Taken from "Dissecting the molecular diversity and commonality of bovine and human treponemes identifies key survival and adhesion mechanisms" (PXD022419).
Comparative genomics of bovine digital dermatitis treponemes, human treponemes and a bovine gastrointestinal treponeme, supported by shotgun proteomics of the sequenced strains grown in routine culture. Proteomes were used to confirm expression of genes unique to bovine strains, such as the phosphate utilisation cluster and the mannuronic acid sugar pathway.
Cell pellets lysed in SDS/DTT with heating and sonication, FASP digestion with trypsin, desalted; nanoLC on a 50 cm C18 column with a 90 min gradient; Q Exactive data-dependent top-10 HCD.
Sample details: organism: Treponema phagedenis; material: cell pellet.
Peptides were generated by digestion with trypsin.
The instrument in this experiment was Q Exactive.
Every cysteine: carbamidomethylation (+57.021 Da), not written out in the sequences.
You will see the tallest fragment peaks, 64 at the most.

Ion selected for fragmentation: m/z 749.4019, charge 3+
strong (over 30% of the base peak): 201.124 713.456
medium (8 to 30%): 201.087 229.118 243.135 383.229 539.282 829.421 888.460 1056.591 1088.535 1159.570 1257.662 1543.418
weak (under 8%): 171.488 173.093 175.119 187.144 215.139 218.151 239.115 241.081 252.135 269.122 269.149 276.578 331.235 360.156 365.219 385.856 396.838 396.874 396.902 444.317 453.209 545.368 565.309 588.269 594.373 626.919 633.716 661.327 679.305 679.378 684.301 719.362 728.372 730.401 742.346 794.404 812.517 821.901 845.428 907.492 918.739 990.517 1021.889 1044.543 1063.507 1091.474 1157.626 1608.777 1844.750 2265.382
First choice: DLETFLSLAAEEDVPATLIAK
How sure: 0.99
Runners-up: none in contention
Mods: none
Molecular formula: C101H164N22O35
Calculated monoisotopic mass: 2245.1729 Da
Mass error: +4.9 ppm
Share of listed intensity explained: 42%
Measured neutral mass: 2245.184 Da
Residues whose order the peaks leave open: D1-L2, E3-L6, S7-A9, A10-E11, E12-D13, P15-A16, A20-K21
Peak assignments: a2 (201.124) | y2 (218.151) | b2 (229.118) | y3 (331.235) | int(PATL) (383.229) | y4 (444.317) | y5 (545.368) | b5-H2O (588.269) | y7 (713.456) | b6 (719.362) | y8 (812.517) | b9 (990.517) | y10 (1056.591)